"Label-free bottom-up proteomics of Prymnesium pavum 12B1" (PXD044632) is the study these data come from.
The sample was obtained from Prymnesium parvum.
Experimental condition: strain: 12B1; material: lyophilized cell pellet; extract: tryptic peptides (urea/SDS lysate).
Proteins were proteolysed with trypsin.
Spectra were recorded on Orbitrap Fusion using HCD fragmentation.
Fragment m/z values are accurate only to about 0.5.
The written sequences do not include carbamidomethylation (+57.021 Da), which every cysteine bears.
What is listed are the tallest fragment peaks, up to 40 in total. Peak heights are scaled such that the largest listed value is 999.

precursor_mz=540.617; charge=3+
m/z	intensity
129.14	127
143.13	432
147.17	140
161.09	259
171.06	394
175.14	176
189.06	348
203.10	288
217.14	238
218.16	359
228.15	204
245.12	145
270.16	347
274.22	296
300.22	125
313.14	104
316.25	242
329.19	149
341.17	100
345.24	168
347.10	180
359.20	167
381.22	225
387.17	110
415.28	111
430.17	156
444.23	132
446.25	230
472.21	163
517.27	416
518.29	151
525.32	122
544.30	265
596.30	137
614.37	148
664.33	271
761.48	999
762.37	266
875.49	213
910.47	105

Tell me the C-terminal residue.
Lysine, symbol K.

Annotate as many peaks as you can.
y1 +K (147.17) | y2 +A (218.16) | y3 +E (347.10) | y4 +V (446.25) | y5 +A (517.27) | y6 +F (664.33) | y7 +P (761.48) | y7²⁺ (381.22) | y8 +N (875.49) | b2 +ST (189.06) | b4 +VA (359.20) | b9²⁺ (430.17) | y1-H2O (129.14) | y3-H2O (329.19) | b2-H2O (171.06) | b3-H2O (270.16) | b4-H2O (341.17) | b5-H2O (472.21) | b7-H2O (614.37) | a2 (161.09) | y5 13C (518.29) | y7 13C (762.37)

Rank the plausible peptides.
STVAMAALNPFAVEAK
Certainty: 99%

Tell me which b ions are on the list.
b2, b4 and b9.

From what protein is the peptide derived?
Large ribosomal subunit protein uL4 C-terminal domain-containing protein (AB1Y20_014226, A0AB34IED7), residues 322 to 337.

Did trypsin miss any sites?
No, none.